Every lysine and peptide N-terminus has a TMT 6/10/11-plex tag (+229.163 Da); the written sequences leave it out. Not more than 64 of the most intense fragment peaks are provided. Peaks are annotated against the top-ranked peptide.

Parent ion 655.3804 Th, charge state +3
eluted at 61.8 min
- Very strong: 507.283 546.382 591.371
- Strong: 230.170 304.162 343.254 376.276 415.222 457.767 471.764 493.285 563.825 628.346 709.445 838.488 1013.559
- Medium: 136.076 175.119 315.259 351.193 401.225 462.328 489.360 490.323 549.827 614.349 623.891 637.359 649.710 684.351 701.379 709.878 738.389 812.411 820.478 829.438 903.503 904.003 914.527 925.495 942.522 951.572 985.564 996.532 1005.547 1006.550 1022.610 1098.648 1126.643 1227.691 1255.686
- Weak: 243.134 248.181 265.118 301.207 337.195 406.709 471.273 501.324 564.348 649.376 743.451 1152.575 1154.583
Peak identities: 376.276 -> y(1)+; 489.360 -> y(2)+; 546.382 -> y(3)+; 709.445 -> y(4)+; 838.488 -> y(5)+; 951.572 -> y(6)+; 1022.610 -> y(7)+; 701.379 -> b(4)+; 351.193 -> b(4)++; 829.438 -> b(5)+; 415.222 -> b(5)++; 942.522 -> b(6)+; 471.764 -> b(6)++; 1013.559 -> b(7)+; 507.283 -> b(7)++; 1126.643 -> b(8)+; 563.825 -> b(8)++; 1255.686 -> b(9)+; 628.346 -> b(9)++; 709.878 -> b(10)++; 738.389 -> b(11)++; 820.478 -> y(5)-H2O+; 684.351 -> b(4)-NH3+; 812.411 -> b(5)-NH3+; 406.709 -> b(5)-NH3++; 925.495 -> b(6)-NH3+; 996.532 -> b(7)-NH3+; 914.527 -> a(6)+; 985.564 -> a(7)+; 1098.648 -> a(8)+; 1227.691 -> a(9)+; 649.376 -> prec-H2O+++; 649.710 -> prec-NH3+++; 243.134 -> int. IE; 136.076 -> Imm-Y; 230.170 -> whole tag
Best candidate: ERGEQLAIEYGIK, very likely, 95%
Mods: only the fixed ones
Calculated monoisotopic mass: 1963.1144 Da
Backbone bonds with an ion: 9 of 12
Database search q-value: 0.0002
Measured neutral mass: 1963.119 Da
Stretches of unproven order: E1-E4

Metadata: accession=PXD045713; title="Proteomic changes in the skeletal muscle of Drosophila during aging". Sample: Drosophila melanogaster. Recorded for this sample: run type: fraction series; strain: w1118; material: thorax (skeletal muscle), male; mixed conditions: age 1 week and 8 weeks; fraction: 12. Proteins were digested with trypsin. Acquired on Orbitrap Fusion with HCD.